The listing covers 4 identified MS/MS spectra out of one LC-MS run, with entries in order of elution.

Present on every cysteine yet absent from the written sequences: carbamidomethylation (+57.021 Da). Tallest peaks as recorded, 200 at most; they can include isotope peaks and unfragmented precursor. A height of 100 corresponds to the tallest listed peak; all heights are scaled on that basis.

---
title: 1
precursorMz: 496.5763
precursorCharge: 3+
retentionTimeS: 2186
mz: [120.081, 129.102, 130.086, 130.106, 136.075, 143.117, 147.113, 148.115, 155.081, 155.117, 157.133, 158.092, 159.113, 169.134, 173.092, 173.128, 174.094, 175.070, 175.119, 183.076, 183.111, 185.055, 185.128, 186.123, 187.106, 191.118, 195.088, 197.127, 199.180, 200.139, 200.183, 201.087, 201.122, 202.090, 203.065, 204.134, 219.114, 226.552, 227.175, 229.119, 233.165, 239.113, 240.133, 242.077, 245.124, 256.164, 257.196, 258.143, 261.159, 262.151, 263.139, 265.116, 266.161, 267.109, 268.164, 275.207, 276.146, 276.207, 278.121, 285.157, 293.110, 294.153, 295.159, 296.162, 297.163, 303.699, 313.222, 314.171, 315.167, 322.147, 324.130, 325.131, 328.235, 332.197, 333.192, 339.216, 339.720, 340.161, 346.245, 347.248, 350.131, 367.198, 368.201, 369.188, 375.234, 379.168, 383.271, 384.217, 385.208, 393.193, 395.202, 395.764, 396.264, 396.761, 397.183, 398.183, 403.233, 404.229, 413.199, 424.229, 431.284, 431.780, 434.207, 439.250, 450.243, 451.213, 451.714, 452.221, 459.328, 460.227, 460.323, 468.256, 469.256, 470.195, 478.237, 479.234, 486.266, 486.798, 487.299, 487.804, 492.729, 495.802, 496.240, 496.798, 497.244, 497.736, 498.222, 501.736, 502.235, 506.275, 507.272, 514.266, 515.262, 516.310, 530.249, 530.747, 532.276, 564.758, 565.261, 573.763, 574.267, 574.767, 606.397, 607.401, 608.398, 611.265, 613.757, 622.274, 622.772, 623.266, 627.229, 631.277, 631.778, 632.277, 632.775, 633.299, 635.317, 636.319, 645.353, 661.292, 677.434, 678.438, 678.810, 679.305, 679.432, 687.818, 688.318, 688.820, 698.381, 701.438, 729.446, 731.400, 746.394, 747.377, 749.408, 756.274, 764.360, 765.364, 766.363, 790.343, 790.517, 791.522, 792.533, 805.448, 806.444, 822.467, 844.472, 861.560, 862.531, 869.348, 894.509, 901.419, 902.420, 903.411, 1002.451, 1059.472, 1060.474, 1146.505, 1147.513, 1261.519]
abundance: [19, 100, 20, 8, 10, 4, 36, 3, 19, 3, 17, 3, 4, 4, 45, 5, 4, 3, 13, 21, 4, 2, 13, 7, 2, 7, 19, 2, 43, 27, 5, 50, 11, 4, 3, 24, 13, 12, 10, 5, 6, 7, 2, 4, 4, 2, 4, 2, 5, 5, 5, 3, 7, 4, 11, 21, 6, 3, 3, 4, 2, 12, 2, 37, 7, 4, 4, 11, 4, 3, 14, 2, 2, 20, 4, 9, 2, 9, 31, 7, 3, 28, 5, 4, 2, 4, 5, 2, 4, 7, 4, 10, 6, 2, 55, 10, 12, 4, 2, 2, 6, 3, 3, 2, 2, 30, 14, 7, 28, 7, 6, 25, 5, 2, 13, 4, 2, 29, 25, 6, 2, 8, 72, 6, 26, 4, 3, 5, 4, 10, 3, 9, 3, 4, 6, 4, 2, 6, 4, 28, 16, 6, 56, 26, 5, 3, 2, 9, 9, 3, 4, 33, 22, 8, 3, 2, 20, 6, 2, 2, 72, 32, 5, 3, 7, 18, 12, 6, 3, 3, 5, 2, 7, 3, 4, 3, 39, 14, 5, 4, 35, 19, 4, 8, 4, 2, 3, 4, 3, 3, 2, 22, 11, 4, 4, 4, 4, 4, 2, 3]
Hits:
#1 ILDSGTHEELMSR 99%
Share of listed intensity explained: 22%; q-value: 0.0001; Source protein: ABC-type multidrug transport system, ATPase and permease component (Ferpe_1072, H9UCD5); Position in protein: 546-558; Measured neutral mass: 1486.707 Da
Peak identities: 158.092 y1-NH3, 175.119 y1, 199.180 a2, 200.183 a2 isotope, 227.175 b2, 245.124 y2-NH3, 262.151 y2, 393.193 y3, 451.213 y7++, 451.714 y7++ isotope, 492.729 y8-H2O++, 501.736 y8++, 502.235 y8++ isotope, 506.275 y4, 530.249 y9++, 530.747 y9++ isotope, 564.758 y10-H2O++, 565.261 y10-H2O++ isotope, 573.763 y10++, 574.267 y10++ isotope, 574.767 y10++ 2nd isotope, 622.274 y11-H2O++, 622.772 y11-H2O++ isotope, 631.277 y11++, 631.778 y11++ isotope, 632.277 y11++ 2nd isotope, 632.775 y11++ 3rd isotope, 635.317 y5, 636.319 y5 isotope, 678.810 y12-H2O++, 679.305 y12-H2O++ isotope, 687.818 y12++, 688.318 y12++ isotope, 688.820 y12++ 2nd isotope, 764.360 y6, 765.364 y6 isotope, 766.363 y6 2nd isotope, 901.419 y7, 902.420 y7 isotope
Probably mixed in: EALAFIAKK, charge 2, m/z 495.80; its peaks: 147.113 y1, 201.087 b2, 275.207 y2, 314.171 b3, 346.245 y3, 385.208 b4, 459.328 y4, 532.276 b5, 606.397 y5, 677.434 y6, 790.517 y7, 861.560 y8

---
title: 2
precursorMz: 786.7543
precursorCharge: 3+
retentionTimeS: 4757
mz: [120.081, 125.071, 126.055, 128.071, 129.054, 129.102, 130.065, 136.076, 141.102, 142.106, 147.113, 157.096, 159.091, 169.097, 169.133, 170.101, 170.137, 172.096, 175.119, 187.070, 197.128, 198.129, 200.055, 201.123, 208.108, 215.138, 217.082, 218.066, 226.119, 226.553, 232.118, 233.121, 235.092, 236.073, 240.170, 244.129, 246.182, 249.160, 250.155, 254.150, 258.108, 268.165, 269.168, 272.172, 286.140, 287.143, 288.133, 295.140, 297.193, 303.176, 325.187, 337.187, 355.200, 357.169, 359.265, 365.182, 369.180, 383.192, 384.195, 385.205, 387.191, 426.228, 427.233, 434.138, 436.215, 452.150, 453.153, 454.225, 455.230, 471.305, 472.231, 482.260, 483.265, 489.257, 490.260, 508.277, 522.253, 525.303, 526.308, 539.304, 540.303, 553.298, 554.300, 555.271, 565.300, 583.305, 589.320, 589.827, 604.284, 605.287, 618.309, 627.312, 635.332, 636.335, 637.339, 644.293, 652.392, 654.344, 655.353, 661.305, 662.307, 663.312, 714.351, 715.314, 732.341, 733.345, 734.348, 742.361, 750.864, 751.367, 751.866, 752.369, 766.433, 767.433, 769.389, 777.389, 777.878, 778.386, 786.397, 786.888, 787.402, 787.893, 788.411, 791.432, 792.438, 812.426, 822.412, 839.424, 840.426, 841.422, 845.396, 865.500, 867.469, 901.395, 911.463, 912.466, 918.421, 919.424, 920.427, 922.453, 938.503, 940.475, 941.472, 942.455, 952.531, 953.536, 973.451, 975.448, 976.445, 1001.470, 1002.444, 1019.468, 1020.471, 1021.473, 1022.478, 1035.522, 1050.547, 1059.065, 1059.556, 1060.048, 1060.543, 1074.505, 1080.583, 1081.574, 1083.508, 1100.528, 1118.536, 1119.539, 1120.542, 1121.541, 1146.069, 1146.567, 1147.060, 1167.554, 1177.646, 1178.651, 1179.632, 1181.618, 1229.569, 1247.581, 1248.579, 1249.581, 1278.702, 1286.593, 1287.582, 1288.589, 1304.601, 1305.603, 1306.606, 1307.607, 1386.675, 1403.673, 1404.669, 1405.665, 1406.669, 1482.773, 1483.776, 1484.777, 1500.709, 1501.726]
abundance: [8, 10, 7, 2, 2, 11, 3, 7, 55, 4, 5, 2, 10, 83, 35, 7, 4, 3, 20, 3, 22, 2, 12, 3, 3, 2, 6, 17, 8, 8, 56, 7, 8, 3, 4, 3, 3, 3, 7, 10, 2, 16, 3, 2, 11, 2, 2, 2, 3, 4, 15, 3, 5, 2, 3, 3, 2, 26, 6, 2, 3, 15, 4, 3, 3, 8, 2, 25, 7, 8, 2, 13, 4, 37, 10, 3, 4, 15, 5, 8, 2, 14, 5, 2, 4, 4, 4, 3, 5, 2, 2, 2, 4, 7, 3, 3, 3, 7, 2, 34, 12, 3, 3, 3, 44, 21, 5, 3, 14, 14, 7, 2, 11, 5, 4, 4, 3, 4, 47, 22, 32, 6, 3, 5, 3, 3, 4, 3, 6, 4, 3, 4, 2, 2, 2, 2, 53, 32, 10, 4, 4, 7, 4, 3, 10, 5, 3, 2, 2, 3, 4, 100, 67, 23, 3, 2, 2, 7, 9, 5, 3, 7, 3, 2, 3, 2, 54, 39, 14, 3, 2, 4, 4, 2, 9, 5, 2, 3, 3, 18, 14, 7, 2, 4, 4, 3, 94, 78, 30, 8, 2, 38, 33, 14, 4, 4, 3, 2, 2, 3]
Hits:
#1 AGIPVMGHLGFTPQSVNLLGGHR 90%
Share of listed intensity explained: 7%; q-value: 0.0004; Source protein: 3-methyl-2-oxobutanoate hydroxymethyltransferase (panB, H9UEL1); Position in protein: 129-151; Measured neutral mass: 2357.241 Da
Peak identities: 120.081 Imm-F, 175.119 y1, 426.228 y4, 427.233 y4 isotope, 539.304 y5, 540.303 y5 isotope, 589.320 y11++, 652.392 y6, 766.433 y7, 767.433 y7 isotope, 865.500 y8, 952.531 y9, 953.536 y9 isotope, 1050.547 y20-NH3++, 1059.065 y20++, 1080.583 b11, 1177.646 y11, 1178.651 y11 isotope, 1179.632 precursor++, 1181.618 b12, 1278.702 y12, 1482.773 y14, 1483.776 y14 isotope, 1484.777 y14 2nd isotope

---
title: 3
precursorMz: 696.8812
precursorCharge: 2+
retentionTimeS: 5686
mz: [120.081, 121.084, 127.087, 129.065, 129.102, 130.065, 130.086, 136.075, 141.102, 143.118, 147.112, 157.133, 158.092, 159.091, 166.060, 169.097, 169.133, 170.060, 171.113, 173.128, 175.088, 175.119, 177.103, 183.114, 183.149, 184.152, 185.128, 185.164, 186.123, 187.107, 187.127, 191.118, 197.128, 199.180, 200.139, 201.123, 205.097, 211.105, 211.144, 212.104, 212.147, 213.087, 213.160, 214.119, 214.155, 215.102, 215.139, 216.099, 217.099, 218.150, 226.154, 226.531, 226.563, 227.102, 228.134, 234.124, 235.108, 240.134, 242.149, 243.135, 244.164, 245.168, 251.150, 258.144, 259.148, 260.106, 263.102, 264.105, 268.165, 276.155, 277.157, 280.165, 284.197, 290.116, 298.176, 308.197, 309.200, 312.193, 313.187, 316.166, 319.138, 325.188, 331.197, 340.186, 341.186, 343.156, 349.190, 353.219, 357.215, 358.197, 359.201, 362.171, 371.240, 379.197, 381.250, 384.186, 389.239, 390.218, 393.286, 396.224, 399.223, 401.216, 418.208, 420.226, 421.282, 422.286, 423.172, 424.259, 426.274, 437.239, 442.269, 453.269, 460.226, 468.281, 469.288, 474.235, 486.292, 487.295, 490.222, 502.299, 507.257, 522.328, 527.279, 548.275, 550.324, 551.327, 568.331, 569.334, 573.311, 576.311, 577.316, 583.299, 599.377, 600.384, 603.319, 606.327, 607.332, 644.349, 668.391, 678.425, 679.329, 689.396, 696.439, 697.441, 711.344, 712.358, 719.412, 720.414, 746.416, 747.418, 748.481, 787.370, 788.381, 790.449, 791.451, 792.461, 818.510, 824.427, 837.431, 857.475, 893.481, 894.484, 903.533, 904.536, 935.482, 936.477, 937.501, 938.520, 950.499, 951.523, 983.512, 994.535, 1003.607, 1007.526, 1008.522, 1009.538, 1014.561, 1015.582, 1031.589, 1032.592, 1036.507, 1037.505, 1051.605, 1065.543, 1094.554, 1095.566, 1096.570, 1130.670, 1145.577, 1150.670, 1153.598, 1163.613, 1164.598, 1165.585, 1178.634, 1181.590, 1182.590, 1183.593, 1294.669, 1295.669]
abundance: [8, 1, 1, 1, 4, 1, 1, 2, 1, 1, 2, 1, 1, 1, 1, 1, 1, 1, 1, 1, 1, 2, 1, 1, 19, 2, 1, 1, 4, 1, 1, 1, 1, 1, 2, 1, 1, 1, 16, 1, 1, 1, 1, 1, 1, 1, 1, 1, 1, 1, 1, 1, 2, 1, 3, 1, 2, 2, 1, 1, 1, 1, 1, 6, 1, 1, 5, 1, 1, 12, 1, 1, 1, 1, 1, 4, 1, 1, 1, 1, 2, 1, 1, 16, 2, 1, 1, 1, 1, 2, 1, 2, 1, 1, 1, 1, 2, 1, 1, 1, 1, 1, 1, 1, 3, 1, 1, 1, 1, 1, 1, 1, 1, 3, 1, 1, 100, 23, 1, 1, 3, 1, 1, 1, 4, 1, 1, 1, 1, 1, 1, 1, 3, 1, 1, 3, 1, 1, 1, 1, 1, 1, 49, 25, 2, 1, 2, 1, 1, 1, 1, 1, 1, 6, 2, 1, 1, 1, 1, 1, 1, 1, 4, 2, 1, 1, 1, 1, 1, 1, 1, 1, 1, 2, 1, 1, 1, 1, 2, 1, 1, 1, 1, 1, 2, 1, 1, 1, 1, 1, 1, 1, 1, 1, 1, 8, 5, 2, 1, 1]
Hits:
#1 FDVQLAIVSAMAK 99%
Share of listed intensity explained: 12%; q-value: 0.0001; Source protein: Glycosyltransferase (Ferpe_0502, H9UAU7); Position in protein: 251-263; Measured neutral mass: 1391.748 Da
Peak identities: 120.081 Imm-F, 121.084 Imm-F isotope, 129.102 y1-H2O, 130.086 y1-NH3, 147.112 y1, 200.139 y2-H2O, 201.123 y2-NH3, 218.150 y2, 235.108 a2, 263.102 b2, 264.105 b2 isotope, 349.190 y3, 362.171 b3, 420.226 y4, 507.257 y5, 603.319 b5, 606.327 y6, 607.332 y6 isotope, 719.412 y7, 720.414 y7 isotope, 790.449 y8, 791.451 y8 isotope, 903.533 y9, 904.536 y9 isotope, 1014.561 y10-NH3, 1031.589 y10, 1032.592 y10 isotope

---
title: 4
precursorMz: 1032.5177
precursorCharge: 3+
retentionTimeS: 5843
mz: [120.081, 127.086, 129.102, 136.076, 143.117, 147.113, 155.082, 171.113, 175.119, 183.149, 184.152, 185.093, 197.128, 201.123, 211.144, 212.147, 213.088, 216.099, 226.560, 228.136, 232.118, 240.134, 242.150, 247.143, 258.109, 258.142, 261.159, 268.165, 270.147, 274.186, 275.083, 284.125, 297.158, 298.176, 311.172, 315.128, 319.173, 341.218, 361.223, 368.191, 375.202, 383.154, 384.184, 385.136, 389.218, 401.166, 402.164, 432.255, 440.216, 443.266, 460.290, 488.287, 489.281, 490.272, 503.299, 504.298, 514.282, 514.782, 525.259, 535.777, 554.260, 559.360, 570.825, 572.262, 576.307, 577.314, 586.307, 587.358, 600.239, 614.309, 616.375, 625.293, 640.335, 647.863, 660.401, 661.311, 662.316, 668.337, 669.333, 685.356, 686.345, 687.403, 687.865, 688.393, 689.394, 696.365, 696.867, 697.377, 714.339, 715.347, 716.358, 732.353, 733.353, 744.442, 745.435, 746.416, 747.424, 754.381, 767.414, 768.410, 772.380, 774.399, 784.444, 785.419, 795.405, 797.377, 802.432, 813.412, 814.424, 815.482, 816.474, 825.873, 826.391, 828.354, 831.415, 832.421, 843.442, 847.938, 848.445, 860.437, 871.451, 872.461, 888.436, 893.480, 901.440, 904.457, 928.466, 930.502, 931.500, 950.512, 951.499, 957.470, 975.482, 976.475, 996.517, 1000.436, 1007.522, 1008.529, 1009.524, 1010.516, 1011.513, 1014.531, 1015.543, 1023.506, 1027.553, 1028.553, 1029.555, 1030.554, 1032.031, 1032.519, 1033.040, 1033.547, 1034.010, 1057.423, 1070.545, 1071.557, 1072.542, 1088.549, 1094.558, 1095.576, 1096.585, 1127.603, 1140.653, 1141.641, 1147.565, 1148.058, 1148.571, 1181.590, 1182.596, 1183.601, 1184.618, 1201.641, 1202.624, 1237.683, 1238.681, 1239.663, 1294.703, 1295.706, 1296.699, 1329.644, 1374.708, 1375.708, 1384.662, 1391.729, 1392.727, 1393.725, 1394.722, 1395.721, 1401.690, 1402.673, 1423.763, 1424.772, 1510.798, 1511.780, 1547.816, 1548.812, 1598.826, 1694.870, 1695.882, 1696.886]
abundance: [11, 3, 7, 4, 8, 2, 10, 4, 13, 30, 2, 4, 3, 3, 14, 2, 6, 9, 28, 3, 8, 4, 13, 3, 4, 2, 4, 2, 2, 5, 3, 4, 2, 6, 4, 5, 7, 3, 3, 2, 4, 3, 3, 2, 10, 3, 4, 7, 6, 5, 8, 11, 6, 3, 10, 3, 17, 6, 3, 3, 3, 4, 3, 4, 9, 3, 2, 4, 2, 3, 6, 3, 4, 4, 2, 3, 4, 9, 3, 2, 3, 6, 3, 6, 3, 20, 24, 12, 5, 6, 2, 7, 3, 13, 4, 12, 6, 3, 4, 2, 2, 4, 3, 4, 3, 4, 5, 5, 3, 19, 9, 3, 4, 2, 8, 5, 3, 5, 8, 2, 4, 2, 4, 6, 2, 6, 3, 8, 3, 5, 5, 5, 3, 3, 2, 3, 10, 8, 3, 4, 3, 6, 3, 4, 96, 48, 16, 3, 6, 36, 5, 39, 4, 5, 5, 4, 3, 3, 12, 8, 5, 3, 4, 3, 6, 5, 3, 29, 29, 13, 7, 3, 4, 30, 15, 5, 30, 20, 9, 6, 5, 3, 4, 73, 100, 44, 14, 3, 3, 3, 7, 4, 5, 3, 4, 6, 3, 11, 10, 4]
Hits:
#1 GALFVVTNPDLNCPSSEGPLPDAGAIASAVR 99%
Share of listed intensity explained: 39%; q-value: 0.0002; Source protein: Sugar phosphatase of HAD superfamily (Ferpe_0294, H9UA92); Position in protein: 161-191; Measured neutral mass: 3094.531 Da
Peak identities: 120.081 Imm-F, 175.119 y1, 240.134 int(SAV-H2O), 242.150 b3, 258.142 int(SAV), 268.165 int(GPL), 274.186 y2, 284.125 int(EGP), 315.128 int(DAGA), 361.223 a4, 389.218 b4, 401.166 int(PSSE), 432.255 y4, 440.216 int(NPDL), 460.290 a5, 488.287 b5, 503.299 y5, 504.298 y5 isotope, 514.282 y11++, 514.782 y11++ isotope, 559.360 a6, 570.825 y12++, 587.358 b6, 616.375 y6, 647.863 y14++, 687.403 y7, 688.393 b7, 689.394 b7 isotope, 744.442 y8, 784.444 b8-H2O, 785.419 b8-NH3, 802.432 b8, 815.482 y9, 847.938 y18++, 848.445 y18++ isotope, 930.502 y10, 931.500 y10 isotope, 976.475 y20-NH3++, 996.517 b10-H2O, 1010.516 y11-NH3, 1011.513 y11-NH3 isotope, 1014.531 b10, 1015.543 b10 isotope, 1027.553 y11, 1028.553 y11 isotope, 1029.555 y11 2nd isotope, 1030.554 y11 3rd isotope, 1032.519 precursor+++, 1127.603 b11, 1140.653 y12, 1147.565 y23++, 1148.058 y23++ isotope, 1237.683 y13, 1238.681 y13 isotope, 1294.703 y14, 1295.706 y14 isotope, 1296.699 y14 2nd isotope, 1384.662 b13-NH3, 1401.690 b13, 1423.763 y15, 1424.772 y15 isotope, 1510.798 y16, 1694.870 y18, 1695.882 y18 isotope, 1696.886 y18 2nd isotope

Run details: Organism: Fervidobacterium pennivorans DSM 9078. Sample conditions: strain: DSM 9078; genome: CP003260. Cleavage enzyme: trypsin. What were the spectra measured on? Orbitrap Exploris 480.